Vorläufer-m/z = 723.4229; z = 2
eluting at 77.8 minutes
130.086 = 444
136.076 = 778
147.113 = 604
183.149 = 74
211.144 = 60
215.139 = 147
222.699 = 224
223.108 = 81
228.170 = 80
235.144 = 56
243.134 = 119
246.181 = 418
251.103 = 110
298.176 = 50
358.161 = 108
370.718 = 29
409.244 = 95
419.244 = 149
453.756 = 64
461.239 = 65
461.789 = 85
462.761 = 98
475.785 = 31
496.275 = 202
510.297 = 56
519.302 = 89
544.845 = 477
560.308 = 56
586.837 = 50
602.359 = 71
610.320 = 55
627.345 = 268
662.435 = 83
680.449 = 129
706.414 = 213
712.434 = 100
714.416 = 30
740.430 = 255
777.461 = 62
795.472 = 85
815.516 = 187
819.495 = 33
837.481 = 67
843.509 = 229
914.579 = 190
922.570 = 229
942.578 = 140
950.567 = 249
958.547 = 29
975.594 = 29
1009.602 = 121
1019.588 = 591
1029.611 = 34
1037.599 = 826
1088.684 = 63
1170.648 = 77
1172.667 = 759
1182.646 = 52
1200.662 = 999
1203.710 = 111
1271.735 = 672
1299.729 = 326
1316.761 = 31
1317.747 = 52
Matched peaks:
147.113  y1
246.181  y2
409.244  y3
496.275  y4
706.414  y6
819.495  y7
975.594  y8
1088.684  y9
544.845  y9(2+)
1203.710  y10
602.359  y10(2+)
243.134  b2
358.161  b3
627.345  b5
740.430  b6
370.718  b6(2+)
837.481  b7
419.244  b7(2+)
950.567  b8
475.785  b8(2+)
1037.599  b9
519.302  b9(2+)
1200.662  b10
1299.729  b11
130.086  y1-NH3
228.170  y2-H2O
610.320  b5-NH3
1019.588  b9-H2O
510.297  b9-H2O(2+)
1182.646  b10-H2O
215.139  a2
712.434  a6
922.570  a8
1009.602  a9
1172.667  a10
1271.735  a11
714.416  precursor-H2O(2+)
183.149  internal IP-CO
211.144  internal IP
223.108  internal SY-CO
251.103  internal SY
298.176  internal PIS
461.239  internal PISY
560.308  internal PISYV
136.076  imm(Y)
First choice: LEDLRIPISYVK
Confidence: 0.99
Molecular formula: C67H112N16O19
Calculated mass: 1444.8290 Da
Error: +1.6 ppm
Precursor neutral mass: 1444.831 Da
Order not shown by the fragments: L1-E2

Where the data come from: Sampled organism(s): Cajanus cajan. Experimental condition: material: leaf. Digestion enzyme: trypsin. The spectra were recorded on Q Exactive HF.